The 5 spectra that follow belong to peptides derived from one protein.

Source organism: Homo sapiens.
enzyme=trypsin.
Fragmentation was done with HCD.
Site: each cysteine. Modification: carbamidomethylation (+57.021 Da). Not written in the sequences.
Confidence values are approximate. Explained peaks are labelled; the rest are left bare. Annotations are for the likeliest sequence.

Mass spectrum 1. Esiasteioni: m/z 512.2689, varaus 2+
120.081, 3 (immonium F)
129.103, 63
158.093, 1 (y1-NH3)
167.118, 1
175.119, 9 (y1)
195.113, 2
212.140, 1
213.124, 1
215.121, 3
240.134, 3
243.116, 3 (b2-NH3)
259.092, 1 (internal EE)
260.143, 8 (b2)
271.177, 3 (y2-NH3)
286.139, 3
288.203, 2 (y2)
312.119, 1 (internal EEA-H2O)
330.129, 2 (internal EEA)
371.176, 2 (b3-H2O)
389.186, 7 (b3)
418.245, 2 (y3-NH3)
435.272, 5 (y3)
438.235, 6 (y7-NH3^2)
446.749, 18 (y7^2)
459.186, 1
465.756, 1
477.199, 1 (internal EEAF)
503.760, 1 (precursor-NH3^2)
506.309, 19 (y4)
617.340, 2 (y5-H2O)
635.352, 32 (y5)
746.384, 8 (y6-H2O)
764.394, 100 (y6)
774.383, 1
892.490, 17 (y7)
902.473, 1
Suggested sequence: MKEEAFLR
Match confidence: 99%

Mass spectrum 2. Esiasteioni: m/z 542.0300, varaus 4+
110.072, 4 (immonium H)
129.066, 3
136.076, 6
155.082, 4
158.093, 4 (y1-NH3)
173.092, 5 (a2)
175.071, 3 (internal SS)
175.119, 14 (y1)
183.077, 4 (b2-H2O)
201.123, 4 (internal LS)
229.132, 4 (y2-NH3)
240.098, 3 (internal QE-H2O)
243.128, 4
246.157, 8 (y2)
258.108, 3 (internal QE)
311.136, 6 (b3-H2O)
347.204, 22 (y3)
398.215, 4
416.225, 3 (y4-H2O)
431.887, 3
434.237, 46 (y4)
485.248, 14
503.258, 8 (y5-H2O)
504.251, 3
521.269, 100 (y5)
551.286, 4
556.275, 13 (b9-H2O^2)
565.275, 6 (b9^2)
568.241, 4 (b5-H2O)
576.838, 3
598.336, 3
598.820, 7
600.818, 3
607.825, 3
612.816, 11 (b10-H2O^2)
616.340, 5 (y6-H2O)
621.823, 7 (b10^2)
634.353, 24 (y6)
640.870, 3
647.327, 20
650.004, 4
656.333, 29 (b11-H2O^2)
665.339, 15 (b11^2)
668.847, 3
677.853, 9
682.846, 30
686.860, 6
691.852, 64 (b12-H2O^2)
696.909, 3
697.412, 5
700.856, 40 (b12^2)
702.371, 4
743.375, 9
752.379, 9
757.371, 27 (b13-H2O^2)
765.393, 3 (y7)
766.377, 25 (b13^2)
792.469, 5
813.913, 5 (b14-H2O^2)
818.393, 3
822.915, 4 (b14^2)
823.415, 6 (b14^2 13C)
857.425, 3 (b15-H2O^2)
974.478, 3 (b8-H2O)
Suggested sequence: EAQQELHRHLSAMLSSTAR
Match confidence: 99%

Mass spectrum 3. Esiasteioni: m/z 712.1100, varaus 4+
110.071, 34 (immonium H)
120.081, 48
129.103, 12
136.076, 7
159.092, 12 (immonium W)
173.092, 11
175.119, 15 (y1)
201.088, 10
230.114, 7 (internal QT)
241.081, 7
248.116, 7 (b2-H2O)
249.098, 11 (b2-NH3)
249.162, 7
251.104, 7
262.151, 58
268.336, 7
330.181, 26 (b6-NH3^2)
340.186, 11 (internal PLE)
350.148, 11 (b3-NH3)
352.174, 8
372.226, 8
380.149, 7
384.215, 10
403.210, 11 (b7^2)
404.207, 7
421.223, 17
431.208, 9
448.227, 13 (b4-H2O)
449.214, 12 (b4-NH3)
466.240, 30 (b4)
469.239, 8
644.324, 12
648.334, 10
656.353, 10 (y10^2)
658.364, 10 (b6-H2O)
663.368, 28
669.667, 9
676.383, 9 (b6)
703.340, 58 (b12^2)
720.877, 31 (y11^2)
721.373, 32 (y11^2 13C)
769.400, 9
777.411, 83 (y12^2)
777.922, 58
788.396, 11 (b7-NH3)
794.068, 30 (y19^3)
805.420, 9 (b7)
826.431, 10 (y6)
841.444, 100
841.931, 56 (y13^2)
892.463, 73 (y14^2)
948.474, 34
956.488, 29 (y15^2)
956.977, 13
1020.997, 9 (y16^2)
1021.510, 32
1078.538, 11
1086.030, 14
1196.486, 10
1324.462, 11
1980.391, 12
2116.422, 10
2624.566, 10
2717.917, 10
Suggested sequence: QHTVPLEEQTELESERLWQHVTR
Match confidence: 99%

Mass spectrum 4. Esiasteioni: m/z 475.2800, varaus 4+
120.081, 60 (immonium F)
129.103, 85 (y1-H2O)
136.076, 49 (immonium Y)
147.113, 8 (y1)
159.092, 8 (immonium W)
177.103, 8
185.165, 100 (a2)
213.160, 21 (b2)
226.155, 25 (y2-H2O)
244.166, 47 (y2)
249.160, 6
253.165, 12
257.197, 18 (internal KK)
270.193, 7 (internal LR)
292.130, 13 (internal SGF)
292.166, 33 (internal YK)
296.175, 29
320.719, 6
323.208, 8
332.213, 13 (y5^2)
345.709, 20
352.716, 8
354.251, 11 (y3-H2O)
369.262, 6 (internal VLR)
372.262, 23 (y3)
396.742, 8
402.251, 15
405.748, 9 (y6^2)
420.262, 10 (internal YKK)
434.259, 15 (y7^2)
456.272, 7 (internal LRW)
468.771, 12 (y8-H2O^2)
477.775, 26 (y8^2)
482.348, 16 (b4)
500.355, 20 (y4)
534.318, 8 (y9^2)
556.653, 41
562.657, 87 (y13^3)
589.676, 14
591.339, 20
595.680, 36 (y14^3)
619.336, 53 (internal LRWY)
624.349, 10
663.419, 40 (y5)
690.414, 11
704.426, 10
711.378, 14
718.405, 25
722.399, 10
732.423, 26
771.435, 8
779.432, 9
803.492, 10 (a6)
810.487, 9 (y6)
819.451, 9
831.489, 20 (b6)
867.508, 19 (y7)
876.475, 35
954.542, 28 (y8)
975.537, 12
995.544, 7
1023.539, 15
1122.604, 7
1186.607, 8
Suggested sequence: LVLRWYLSGFYKKPK
Match confidence: 90%

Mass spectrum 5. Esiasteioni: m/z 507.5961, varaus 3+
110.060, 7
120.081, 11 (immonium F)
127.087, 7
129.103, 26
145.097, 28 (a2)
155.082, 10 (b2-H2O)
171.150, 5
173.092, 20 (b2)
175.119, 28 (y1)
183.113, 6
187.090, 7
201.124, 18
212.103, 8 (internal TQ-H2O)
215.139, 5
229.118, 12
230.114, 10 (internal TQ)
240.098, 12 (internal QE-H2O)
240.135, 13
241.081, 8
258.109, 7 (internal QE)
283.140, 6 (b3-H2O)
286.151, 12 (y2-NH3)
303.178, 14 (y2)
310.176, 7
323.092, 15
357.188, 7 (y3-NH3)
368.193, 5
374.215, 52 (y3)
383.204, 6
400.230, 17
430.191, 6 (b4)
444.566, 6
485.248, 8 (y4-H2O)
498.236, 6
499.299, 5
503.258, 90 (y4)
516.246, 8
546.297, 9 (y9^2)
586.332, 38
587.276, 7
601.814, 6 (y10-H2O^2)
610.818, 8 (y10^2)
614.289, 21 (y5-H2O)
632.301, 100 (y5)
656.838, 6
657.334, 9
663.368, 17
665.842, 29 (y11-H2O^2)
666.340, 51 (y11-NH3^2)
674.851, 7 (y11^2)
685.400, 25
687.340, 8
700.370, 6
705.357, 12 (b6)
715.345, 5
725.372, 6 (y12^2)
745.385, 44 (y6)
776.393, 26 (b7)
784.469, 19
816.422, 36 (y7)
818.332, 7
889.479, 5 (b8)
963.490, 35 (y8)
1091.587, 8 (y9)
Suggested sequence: ATQEKFALEEAQR
Match confidence: 99%

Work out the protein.
Oxysterol-binding protein-related protein 5 (OSBPL5, Q9H0X9).

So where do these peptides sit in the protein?
MKEEAFLR (1-8), LVLRWYLSGFYKKPK (428-442), QHTVPLEEQTELESERLWQHVTR (634-656), ATQEKFALEEAQR (666-678), EAQQELHRHLSAMLSSTAR (827-845).

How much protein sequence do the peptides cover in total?
The sequence coverage is 78 of 879 residues, equal to 9%.